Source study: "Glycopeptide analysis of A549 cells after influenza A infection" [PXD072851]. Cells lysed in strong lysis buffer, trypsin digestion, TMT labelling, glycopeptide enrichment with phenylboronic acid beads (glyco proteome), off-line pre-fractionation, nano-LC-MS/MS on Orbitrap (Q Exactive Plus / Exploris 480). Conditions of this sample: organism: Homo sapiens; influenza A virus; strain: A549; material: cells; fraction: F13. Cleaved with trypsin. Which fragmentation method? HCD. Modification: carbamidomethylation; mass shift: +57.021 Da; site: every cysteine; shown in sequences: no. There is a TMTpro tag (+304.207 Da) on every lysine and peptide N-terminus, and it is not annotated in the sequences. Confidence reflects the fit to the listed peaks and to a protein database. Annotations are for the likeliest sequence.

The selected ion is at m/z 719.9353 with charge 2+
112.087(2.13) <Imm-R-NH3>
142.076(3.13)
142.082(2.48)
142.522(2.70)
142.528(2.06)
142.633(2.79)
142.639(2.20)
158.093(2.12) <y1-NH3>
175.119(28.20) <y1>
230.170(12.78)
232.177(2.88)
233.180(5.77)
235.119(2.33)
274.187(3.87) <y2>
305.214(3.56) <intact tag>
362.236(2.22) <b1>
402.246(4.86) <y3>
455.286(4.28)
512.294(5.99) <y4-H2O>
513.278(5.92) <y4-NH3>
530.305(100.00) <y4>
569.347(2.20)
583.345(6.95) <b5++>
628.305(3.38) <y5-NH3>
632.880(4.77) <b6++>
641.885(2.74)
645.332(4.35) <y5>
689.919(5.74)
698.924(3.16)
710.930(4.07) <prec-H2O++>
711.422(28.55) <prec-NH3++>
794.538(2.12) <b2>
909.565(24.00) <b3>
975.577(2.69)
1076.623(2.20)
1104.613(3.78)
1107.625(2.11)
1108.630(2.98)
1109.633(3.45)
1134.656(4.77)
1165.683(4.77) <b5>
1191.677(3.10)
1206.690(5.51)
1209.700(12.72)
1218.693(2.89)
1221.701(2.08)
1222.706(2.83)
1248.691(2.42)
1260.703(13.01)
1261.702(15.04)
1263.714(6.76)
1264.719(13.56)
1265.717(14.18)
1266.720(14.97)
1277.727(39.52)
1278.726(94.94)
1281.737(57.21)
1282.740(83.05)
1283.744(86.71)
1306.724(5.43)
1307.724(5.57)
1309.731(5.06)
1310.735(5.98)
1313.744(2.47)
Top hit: GKDQQVR (0.99)
Explained intensity: 30%
Backbone bonds with an ion: 6 of 6
Source protein: Branched-chain-amino-acid aminotransferase, mitochondrial (BCAT2, O15382)
Residues: 110-116
Measured neutral mass: 1437.856 Da